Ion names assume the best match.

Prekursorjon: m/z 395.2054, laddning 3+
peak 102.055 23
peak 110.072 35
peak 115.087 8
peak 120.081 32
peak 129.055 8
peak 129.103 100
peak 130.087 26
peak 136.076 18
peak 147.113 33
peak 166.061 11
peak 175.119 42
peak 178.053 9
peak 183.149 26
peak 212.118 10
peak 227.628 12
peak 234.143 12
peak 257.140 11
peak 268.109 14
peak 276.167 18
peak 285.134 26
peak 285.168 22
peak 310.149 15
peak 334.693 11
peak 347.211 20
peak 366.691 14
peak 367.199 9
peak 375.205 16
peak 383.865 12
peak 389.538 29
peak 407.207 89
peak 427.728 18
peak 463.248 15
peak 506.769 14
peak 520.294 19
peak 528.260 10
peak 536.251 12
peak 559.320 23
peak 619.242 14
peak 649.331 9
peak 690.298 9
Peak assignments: imm. E at 102.055, b2(2+) at 129.103, y1 at 175.119, y2 at 276.167, y3 at 407.207, y4 at 520.294, y8(2+) at 528.260, y5 at 649.331
Candidate peptides:
1) KKMM[+15.9949]EIMTR	55%
2) KKM[+15.9949]MEIMTR	45%
Localization is not certain.
Source protein: Small ribosomal subunit protein eS1 (RPS3A, P61247)
Location: 166-174

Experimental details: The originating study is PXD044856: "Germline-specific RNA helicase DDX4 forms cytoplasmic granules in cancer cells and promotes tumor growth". This one is from Homo sapiens. Recorded for this sample: treatment: anti-DDX4 immunoprecipitation; extract: immunoprecipitate. Digestion: trypsin. Measured on LTQ Orbitrap Elite (HCD).